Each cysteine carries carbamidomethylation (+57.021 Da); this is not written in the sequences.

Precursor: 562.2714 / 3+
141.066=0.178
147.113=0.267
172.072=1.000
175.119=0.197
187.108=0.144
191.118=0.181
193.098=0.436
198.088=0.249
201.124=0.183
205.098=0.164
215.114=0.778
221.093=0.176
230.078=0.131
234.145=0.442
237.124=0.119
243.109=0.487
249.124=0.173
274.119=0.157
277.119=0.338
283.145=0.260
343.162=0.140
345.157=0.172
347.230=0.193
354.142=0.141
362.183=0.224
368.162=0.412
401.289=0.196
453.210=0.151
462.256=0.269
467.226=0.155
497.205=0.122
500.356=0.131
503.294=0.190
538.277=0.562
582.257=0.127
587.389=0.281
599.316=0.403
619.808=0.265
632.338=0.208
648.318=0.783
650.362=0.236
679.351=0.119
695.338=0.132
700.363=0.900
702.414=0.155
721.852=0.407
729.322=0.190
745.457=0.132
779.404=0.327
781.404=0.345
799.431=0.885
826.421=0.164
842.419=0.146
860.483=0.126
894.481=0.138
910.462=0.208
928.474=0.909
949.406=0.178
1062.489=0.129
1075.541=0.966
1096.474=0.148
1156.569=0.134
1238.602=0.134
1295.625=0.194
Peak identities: {"147.11": "y1 +K", "234.15": "y2 +S", "347.23": "y3 +I", "462.26": "y4 +D", "599.32": "y5 +H", "700.36": "y6 +T", "799.43": "y7 +V", "928.47": "y8 +E", "1075.54": "y9 +F", "538.28": "y9^2", "1238.60": "y10 +Y", "619.81": "y10^2", "1295.63": "y11 +G", "648.32": "y11^2", "721.85": "y12^2 +F", "172.07": "b3 +GGG", "243.11": "b4 +A", "910.46": "y8-H2O", "215.11": "a4", "193.10": "GY-CO internal", "201.12": "VT internal", "205.10": "FG internal", "221.09": "GY internal", "249.12": "FE-CO internal", "277.12": "FE internal", "354.14": "THD internal", "368.16": "FGY internal", "453.21": "VTHD internal", "467.23": "EVTH internal", "497.21": "GYFE internal"}
Proposed peptides:
  GGGAFGYFEVTHDISK, secure, 99%
Modified residues: none
Elemental formula: C77H109N19O24
Calculated mass: 1683.7893 Da
Precursor error: +1.8 ppm
Matched intensity: 67%
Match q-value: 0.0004
Neutral mass: 1683.792 Da
Order not fixed by the main ion series: none

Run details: Digested with trypsin. Data were collected on Orbitrap Fusion Lumos.